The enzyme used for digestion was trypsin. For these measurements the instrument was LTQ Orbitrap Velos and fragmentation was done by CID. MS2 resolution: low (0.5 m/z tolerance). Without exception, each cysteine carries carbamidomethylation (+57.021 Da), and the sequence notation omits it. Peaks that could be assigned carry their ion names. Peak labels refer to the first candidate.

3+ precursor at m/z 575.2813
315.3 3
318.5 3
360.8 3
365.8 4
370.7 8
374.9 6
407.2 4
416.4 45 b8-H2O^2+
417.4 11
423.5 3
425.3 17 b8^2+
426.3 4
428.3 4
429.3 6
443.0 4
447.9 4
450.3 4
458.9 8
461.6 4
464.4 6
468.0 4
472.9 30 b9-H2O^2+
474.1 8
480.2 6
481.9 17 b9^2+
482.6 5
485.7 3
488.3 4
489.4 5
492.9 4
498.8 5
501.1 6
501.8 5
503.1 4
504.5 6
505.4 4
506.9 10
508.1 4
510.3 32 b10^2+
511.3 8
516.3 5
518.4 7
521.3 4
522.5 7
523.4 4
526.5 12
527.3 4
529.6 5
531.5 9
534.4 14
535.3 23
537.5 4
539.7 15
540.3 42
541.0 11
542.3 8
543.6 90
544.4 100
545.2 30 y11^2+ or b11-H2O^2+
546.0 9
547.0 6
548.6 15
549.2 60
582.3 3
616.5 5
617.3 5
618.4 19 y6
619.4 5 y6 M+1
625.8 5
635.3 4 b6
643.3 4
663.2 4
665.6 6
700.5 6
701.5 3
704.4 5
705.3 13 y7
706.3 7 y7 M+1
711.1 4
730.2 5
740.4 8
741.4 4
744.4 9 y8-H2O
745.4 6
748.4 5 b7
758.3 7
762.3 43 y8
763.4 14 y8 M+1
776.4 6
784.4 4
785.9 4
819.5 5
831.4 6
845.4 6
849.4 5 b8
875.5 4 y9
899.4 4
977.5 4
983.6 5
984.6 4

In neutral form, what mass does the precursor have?
First m/z − 1.00728, then × 3: 1722.822 Da.

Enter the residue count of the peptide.
Peptide length = 17 residues.

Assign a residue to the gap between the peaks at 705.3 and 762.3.
That is a gap of 57.0, so it matches glycine (G) (residue mass 57.0).

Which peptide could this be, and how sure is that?
HADHSSLTLGSGSSTTR(+10.01)
ID confidence: very strong

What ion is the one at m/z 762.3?
You are looking at y8 at m/z 762.3, which corresponds to the last 8 residues (GSGSSTTR), charge 1+.

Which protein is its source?
E3 ubiquitin-protein ligase HUWE1 (HUWE1, Q7Z6Z7), residues 2522 to 2538.